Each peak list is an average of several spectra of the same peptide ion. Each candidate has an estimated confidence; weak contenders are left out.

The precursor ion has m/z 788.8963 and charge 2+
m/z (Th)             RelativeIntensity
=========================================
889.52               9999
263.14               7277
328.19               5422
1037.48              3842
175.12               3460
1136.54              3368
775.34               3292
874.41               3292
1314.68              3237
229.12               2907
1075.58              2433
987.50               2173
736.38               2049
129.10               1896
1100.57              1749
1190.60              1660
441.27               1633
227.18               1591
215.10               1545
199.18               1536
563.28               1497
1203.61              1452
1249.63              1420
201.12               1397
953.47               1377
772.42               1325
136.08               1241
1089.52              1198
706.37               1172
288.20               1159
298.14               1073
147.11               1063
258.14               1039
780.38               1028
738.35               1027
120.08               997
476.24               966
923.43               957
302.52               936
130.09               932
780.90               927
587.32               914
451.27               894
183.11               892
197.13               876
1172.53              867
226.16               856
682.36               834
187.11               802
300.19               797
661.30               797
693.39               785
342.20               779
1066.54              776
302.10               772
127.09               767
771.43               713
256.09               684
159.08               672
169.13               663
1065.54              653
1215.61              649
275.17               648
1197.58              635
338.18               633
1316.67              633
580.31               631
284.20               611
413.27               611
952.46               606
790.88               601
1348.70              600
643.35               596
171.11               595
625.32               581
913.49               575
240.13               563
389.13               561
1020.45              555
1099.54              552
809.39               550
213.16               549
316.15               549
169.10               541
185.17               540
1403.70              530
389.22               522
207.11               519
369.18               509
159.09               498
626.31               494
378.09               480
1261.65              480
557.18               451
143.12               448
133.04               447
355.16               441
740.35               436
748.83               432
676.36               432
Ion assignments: y1 = 175.12; y2 = 338.18; y3 = 451.27; y4 = 580.31; y5 = 693.39; y7 = 889.52; y9 = 1075.58; y10 = 1190.60; y11 = 1261.65; b2 = 229.12; b3 = 316.15; b3-H2O = 298.14; b4-H2O = 369.18; a2 = 201.12; parent-NH3 2+ = 780.38; DGE internal = 302.10; VLE internal = 342.20; DSAD internal = 389.13; imm Y = 136.08; parent-NH3 2+ 13C = 780.90
Assignment: IDSADGEPVLEIYR, near certain
Mods: none; Chemical formula: C69H109N17O25; Monoisotopic mass: 1575.7781 Da; Residues the ladder does not order: I1-D2, G6-E7, P8-V9

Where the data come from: The material is from Escherichia coli. Dissociation method: HCD.